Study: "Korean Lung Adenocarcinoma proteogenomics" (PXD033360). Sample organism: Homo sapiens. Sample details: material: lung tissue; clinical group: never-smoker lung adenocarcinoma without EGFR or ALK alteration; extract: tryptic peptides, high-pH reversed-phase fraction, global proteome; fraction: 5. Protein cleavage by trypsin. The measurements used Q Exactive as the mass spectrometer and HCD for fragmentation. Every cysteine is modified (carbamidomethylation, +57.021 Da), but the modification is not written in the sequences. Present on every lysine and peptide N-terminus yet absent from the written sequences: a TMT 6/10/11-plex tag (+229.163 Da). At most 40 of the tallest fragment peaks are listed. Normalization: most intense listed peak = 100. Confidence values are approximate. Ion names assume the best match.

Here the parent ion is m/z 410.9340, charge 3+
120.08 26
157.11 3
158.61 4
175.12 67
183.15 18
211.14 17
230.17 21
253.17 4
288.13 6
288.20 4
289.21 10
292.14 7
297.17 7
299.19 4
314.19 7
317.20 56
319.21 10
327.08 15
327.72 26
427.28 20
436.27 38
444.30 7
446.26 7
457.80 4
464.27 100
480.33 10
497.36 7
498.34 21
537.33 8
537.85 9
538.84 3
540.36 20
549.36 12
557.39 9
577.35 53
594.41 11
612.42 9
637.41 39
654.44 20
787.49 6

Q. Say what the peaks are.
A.
120.08  immonium F
157.11  y1-H2O
175.12  y1
183.15  int. LP-CO
211.14  int. LP
230.17  whole tag
289.21  a1
314.19  y2-NH3
317.20  b1
319.21  y5-NH3 2+
327.72  y5 2+
427.28  y3-NH3
436.27  a2
444.30  y3
446.26  b2-H2O
457.80  y7 2+
464.27  b2
480.33  int. PLIR
540.36  y4-NH3
549.36  a3
557.39  y4
577.35  b3
637.41  y5-NH3
654.44  y5
787.49  b5

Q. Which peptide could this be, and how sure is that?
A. SFLPLIRR (confident, 99%)